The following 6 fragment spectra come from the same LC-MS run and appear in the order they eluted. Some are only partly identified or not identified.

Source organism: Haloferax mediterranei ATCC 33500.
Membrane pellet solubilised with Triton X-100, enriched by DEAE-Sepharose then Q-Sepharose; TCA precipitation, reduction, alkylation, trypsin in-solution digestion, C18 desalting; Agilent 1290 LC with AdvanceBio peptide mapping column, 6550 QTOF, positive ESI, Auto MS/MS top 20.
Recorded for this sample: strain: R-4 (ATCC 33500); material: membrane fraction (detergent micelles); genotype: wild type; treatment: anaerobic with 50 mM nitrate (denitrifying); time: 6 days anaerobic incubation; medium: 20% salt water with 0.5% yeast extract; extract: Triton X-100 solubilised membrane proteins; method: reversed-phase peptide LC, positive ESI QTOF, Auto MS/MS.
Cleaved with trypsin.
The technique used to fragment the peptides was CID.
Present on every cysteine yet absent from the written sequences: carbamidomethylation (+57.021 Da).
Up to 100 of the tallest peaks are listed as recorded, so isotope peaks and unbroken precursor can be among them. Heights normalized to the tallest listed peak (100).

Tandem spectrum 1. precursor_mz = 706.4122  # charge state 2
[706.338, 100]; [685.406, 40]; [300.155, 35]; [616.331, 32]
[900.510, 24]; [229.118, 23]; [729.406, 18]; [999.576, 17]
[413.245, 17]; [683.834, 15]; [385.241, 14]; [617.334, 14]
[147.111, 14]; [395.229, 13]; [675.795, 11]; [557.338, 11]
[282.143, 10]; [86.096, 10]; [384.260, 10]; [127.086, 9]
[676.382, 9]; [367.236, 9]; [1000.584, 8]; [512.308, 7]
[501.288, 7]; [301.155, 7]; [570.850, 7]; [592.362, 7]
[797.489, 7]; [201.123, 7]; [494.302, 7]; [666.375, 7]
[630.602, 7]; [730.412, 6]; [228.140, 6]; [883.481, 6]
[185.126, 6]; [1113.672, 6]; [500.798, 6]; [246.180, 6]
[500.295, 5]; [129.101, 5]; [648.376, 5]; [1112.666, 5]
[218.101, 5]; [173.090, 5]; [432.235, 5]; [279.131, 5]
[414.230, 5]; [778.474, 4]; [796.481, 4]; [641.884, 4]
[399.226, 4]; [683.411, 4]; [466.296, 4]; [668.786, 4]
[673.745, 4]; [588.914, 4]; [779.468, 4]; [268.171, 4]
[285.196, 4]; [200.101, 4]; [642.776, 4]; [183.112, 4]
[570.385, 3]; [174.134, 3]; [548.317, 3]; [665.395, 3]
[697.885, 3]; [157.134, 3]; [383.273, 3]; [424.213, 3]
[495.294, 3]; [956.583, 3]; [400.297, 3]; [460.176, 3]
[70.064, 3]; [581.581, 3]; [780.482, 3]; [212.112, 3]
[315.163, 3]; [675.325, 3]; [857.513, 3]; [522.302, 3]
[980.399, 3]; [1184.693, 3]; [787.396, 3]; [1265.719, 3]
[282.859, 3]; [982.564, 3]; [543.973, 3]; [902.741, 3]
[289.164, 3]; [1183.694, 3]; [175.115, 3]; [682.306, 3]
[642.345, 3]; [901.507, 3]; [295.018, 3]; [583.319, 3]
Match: EVAIVK(+43.01)LPSGEVK (90%)
Fragment assignments: 70.064 (imm P), 86.096 (imm L/I), 129.101 (y1-H2O), 147.111 (y1), 157.134 (int. AI-CO), 185.126 (int. AI), 201.123 (a2), 229.118 (b2), 246.180 (y2), 282.143 (b3-H2O), 300.155 (b3), 384.260 (int. IVK(+43.01)), 395.229 (b4-H2O), 413.245 (b4), 414.230 (y4-H2O), 494.302 (b5-H2O), 500.295 (y9++), 500.798 (y9++ isotope), 512.308 (b5), 548.317 (y10-NH3++), 592.362 (y11++), 616.331 (y6), 617.334 (y6 isotope), 641.884 (y12++), 665.395 (b6-H2O), 666.375 (b6-NH3), 683.411 (b6), 697.885 (parent-NH3++), 729.406 (y7), 730.412 (y7 isotope), 778.474 (b7-H2O), 796.481 (b7), 883.481 (y8-NH3), 900.510 (y8), 901.507 (y8 isotope), 982.564 (y9-NH3), 999.576 (y9), 1000.584 (y9 isotope), 1112.666 (y10), 1113.672 (y10 isotope), 1183.694 (y11), 1184.693 (y11 isotope), 1265.719 (b12)

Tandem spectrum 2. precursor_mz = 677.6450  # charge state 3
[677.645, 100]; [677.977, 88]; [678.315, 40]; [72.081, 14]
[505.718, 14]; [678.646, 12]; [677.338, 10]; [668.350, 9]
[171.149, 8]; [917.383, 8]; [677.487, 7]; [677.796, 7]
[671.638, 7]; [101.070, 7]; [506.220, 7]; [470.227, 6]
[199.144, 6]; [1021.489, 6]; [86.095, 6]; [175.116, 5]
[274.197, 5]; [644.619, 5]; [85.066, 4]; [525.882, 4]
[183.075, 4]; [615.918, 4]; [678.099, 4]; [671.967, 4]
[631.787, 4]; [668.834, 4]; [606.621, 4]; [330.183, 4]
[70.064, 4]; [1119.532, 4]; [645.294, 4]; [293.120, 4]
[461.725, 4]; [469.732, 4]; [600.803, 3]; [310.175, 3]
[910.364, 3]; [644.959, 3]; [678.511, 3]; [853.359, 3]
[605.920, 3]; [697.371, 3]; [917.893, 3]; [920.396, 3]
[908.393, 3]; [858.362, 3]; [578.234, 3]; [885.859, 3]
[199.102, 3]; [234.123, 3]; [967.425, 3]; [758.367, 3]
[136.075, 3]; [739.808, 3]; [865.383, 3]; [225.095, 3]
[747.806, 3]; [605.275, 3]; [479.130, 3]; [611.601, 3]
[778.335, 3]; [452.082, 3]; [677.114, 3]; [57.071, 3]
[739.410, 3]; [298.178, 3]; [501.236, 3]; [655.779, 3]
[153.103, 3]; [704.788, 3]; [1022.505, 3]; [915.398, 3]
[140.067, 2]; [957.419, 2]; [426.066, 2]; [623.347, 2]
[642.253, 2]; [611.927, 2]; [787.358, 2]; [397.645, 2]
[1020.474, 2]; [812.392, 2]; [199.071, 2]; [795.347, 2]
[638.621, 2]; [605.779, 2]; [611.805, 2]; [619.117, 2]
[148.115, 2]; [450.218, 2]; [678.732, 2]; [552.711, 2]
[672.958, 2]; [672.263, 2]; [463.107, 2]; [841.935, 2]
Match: VVQMSALGADPEGDTAYIR, carrying a calcium ion in place of two protons (+37.947 Da) at an undetermined site (40%)
Fragment assignments: 70.064 (imm P), 72.081 (imm V), 86.095 (imm L/I), 101.070 (imm Q), 136.075 (imm Y), 171.149 (a2), 175.116 (y1), 199.144 (b2), 310.175 (b3-NH3), 623.347 (y5), 644.619 (y18+++), 644.959 (y18+++ isotope), 645.294 (y18+++ 2nd isotope), 671.638 (parent-H2O+++), 671.967 (parent-H2O+++ isotope), 677.645 (parent+++), 677.977 (parent+++ isotope), 678.315 (parent+++ 2nd isotope), 678.646 (parent+++ 3rd isotope), 778.335 (y15-H2O++), 908.393 (y17-NH3++), 957.419 (y18-H2O++), 1021.489 (y9)

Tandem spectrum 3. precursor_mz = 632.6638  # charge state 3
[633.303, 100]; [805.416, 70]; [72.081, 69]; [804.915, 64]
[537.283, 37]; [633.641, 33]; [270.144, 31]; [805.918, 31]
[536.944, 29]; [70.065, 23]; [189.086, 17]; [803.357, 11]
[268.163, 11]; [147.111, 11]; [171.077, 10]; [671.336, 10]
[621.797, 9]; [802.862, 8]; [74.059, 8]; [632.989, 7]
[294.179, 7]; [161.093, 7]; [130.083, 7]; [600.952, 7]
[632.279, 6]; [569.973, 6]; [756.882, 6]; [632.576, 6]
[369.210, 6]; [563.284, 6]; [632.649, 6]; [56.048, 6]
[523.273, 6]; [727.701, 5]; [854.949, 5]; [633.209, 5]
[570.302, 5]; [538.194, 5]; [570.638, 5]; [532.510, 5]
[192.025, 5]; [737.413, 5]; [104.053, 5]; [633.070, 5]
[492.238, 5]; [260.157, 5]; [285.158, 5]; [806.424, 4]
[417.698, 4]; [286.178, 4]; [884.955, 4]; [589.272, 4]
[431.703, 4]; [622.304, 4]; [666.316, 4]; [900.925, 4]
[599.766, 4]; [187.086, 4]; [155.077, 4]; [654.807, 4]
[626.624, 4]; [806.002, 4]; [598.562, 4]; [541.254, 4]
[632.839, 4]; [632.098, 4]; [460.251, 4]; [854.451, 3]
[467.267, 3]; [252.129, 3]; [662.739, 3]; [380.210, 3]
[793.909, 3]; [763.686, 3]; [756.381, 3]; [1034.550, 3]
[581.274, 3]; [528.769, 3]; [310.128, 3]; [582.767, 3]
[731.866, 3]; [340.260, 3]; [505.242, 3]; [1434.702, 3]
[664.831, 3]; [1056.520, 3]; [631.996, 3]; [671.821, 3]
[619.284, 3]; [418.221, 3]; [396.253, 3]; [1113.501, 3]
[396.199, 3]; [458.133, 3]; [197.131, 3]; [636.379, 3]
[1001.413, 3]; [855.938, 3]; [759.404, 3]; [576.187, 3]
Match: TSVPGIVGEPAETAVGYVK + a sodium ion in place of a proton (+21.982 Da) (site open) (90%)
Fragment assignments: 70.065 (imm P), 72.081 (imm V), 74.059 (y1++), 130.083 (y1-NH3), 147.111 (y1), 161.093 (a2), 171.077 (b2-H2O), 189.086 (b2), 260.157 (a3), 268.163 (int. PGI), 270.144 (b3-H2O), 369.210 (y7++), 460.251 (y9-H2O++), 536.944 (y16+++), 537.283 (y16+++ isotope), 621.797 (y12++), 622.304 (y12++ isotope), 636.379 (y6), 671.336 (y13++), 737.413 (y7), 756.381 (y15++), 756.882 (y15++ isotope), 804.915 (y16++), 805.416 (y16++ isotope), 805.918 (y16++ 2nd isotope), 806.424 (y16++ 3rd isotope), 854.451 (y17++), 854.949 (y17++ isotope), 1034.550 (y10)

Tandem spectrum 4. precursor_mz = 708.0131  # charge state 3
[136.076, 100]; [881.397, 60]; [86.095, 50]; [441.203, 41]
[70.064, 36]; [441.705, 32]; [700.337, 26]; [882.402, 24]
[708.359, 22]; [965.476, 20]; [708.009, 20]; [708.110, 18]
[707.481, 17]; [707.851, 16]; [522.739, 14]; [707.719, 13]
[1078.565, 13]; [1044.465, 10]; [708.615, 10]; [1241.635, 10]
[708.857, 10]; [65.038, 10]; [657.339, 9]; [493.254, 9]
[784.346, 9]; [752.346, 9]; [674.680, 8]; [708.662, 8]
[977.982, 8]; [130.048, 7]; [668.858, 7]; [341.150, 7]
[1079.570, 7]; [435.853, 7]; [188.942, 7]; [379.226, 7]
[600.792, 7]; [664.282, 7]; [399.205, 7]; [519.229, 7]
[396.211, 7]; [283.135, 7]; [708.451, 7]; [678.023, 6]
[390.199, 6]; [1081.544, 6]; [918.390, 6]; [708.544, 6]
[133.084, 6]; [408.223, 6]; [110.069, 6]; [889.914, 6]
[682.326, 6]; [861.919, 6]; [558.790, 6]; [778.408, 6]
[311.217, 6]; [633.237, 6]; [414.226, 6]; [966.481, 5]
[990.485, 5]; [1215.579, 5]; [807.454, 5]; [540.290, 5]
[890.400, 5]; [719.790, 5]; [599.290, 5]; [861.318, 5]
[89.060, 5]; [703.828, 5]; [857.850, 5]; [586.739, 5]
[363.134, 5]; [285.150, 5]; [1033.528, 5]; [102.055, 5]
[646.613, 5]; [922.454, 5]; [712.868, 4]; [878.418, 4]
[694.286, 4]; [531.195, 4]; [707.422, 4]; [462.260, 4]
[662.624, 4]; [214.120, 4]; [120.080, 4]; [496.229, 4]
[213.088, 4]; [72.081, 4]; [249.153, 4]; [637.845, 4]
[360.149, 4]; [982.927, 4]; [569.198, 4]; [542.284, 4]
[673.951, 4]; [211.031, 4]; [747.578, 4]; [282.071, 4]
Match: (+43.01)-SAFHLTPPAIYPGGSSAYDK (25%)
Fragment assignments: 70.064 (imm P), 86.095 (imm L/I), 110.069 (imm H), 120.080 (imm F), 136.076 (imm Y), 283.135 (y5-H2O++), 390.199 (b7-H2O++), 399.205 (b7++), 441.203 (y9++), 441.705 (y9++ isotope), 496.229 (y4), 522.739 (y10++), 599.290 (b5), 682.326 (b6-H2O), 700.337 (b6), 708.009 (parent+++), 784.346 (y8), 881.397 (y9), 882.402 (y9 isotope), 965.476 (b9), 966.481 (b9 isotope), 1044.465 (y10), 1078.565 (b10), 1079.570 (b10 isotope), 1241.635 (b11)

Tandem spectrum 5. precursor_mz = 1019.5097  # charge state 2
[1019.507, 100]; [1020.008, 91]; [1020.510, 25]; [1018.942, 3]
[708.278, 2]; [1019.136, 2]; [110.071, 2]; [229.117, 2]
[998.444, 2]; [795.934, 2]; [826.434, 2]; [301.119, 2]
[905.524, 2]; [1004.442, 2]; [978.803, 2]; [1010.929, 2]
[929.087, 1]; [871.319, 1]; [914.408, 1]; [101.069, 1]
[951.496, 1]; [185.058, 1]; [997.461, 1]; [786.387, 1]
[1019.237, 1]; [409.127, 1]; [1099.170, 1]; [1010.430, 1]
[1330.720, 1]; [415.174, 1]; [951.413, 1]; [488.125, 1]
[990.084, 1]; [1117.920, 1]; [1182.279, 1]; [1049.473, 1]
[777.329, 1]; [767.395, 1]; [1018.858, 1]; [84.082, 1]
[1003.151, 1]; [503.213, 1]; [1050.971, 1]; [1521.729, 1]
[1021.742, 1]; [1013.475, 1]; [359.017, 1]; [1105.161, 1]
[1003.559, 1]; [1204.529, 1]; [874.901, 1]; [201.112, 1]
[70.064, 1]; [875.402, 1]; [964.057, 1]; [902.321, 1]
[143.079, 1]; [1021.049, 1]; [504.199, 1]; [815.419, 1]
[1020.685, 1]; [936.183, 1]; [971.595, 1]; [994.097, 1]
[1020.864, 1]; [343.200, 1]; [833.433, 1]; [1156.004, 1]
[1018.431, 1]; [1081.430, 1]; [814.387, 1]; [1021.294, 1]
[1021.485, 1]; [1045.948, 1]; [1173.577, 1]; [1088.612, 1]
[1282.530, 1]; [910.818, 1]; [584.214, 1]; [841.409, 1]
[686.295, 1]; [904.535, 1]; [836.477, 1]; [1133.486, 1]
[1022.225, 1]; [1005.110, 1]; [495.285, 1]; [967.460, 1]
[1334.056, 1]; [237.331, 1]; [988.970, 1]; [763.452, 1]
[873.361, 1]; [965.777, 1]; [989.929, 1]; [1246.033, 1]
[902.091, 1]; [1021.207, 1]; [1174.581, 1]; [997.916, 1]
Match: AAEDLADIEVPEYAQIIR with a sodium ion in place of a proton (+21.982 Da) (unlocalised) (25%)
Fragment assignments: 70.064 (imm P), 101.069 (imm Q), 143.079 (b2), 409.127 (b4), 504.199 (b5-H2O), 708.278 (b7), 763.452 (y6), 1019.507 (parent++), 1020.008 (parent++ isotope), 1020.510 (parent++ 2nd isotope), 1049.473 (b10), 1088.612 (y9), 1330.720 (y11)

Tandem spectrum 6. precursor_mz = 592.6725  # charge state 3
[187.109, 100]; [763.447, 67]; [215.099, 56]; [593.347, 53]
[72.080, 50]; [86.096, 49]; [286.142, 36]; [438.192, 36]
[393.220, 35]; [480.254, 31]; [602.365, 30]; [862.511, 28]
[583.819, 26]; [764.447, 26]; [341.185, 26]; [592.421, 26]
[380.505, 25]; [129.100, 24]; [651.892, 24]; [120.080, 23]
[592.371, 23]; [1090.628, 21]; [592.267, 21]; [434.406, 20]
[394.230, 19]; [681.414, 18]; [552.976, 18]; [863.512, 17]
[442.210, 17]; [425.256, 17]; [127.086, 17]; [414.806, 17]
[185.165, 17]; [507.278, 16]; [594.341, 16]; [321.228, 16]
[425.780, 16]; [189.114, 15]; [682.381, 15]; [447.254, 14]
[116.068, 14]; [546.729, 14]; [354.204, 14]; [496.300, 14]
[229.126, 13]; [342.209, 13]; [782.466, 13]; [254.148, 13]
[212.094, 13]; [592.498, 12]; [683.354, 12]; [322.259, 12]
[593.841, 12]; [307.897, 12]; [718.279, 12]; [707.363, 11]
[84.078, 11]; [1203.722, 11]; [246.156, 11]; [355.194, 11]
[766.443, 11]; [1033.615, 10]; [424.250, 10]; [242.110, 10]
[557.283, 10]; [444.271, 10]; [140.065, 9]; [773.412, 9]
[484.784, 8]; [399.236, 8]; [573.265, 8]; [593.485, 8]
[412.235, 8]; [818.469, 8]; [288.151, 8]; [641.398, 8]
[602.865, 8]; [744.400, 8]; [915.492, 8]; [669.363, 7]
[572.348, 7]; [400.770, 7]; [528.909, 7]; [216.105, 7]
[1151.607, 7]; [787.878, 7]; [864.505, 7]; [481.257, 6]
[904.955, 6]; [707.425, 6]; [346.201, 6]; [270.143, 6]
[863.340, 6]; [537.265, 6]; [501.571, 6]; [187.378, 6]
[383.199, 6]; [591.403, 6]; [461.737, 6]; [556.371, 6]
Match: DVASTVLGK(+43.01)VGLLSFAR (85%)
Fragment assignments: 72.080 (imm V), 86.096 (imm L/I), 120.080 (imm F), 187.109 (a2), 215.099 (b2), 216.105 (b2 isotope), 229.126 (y2-NH3), 246.156 (y2), 286.142 (b3), 393.220 (y3), 480.254 (y4), 481.257 (y4 isotope), 507.278 (b10++), 583.819 (b12-NH3++), 602.365 (y11++), 602.865 (y11++ isotope), 651.892 (y12++), 763.447 (y7), 764.447 (y7 isotope), 862.511 (y8), 863.512 (y8 isotope), 1033.615 (y9), 1090.628 (y10), 1203.722 (y11)